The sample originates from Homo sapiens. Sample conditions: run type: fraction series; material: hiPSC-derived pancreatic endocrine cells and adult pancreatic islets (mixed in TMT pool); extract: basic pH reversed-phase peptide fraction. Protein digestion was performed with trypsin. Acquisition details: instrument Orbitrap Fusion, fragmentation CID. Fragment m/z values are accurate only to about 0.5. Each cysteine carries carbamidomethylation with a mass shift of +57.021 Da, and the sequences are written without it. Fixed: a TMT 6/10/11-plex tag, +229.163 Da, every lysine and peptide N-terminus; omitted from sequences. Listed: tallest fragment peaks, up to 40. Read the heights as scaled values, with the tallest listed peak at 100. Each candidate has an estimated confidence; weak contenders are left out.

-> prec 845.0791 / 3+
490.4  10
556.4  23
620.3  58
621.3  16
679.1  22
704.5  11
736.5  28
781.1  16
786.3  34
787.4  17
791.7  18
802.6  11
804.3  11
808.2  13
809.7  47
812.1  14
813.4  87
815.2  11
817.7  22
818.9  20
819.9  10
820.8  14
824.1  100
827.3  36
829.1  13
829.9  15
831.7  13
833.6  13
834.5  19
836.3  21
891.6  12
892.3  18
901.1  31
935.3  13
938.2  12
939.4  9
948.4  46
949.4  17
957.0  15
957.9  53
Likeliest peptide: RM(+15.99)DSEDVYDDVETIPM(+15.99)K (firm, 98%)
Molecular formula: C101[13C]8H175N23[15N]2O39S2
Theoretical neutral mass: 2532.2130 Da
Precursor error: +1.0 ppm
Backbone bonds with an ion: 7 of 16
Protein: Prominin-1 (PROM1, O43490)
Position in protein: 821-837
Protein's organism: Homo sapiens
Residues the ladder does not order: R1-D6, V7-D9, P15-K17
Fragment assignments: {"y5": 834.5, "b6(2+)": 490.4, "b9(2+)": 679.1, "b10(2+)": 736.5, "b11(2+)": 786.3, "b13(2+)": 901.1, "b14(2+)": 957.9, "b14-18(2+)": 948.4, "y3 or a3": 620.3}